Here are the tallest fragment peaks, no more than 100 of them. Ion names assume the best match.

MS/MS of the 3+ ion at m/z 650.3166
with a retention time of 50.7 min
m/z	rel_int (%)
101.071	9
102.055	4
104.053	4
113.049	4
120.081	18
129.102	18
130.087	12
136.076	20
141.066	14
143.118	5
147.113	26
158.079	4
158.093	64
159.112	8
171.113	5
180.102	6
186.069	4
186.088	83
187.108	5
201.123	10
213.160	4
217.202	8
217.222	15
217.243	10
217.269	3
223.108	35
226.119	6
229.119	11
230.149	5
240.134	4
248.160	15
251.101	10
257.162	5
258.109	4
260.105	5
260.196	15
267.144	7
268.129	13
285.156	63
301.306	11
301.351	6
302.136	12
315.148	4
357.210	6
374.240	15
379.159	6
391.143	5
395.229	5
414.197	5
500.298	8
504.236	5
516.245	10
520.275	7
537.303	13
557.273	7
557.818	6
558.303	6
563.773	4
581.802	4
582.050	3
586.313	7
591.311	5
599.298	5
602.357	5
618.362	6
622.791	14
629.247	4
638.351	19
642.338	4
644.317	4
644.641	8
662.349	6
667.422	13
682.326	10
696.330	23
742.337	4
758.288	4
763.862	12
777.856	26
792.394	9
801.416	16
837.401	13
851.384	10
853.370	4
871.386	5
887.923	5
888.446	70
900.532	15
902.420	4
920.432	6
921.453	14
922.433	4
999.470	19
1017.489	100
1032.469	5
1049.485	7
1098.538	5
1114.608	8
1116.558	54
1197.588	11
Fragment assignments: y1 at 147.113; y2 at 248.160; y3 at 395.229; b9^2 at 557.273; b10^2 at 622.791; b11^2 at 696.330; b12^2 at 777.856; b13^2 at 851.384; y1-18 at 129.102; y1-17 at 130.087; y2-18 at 230.149; y14-18^2 at 887.923; parent-18^3 at 644.317; parent-17^3 at 644.641; immonium Q at 101.071; immonium E at 102.055; immonium M at 104.053; immonium F at 120.081; immonium Y at 136.076
Peptide matches:
1. RRANQQETEMFYFTK, probable
Mods: none
Formula: C85H129N25O26S
Matched intensity: 18%
Cleavages seen: 6 of 14
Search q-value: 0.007
Protein: SLIT-ROBO Rho GTPase-activating protein 3 (Srgap3, Q812A2)
Location: 428-442
Precursor neutral mass: 1947.928 Da
Order not fixed by the main ion series: R1-E9

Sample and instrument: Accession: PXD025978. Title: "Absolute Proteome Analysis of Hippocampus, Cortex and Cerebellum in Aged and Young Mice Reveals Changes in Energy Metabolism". The analysed material came from Mus musculus. Sample details: strain: C57BL/10J; extract: SDS lysate, MED FASP LysC and trypsin digest. Enzymatic digestion was performed using trypsin. The mass spectrometer used was Q Exactive HF, with HCD as the fragmentation method.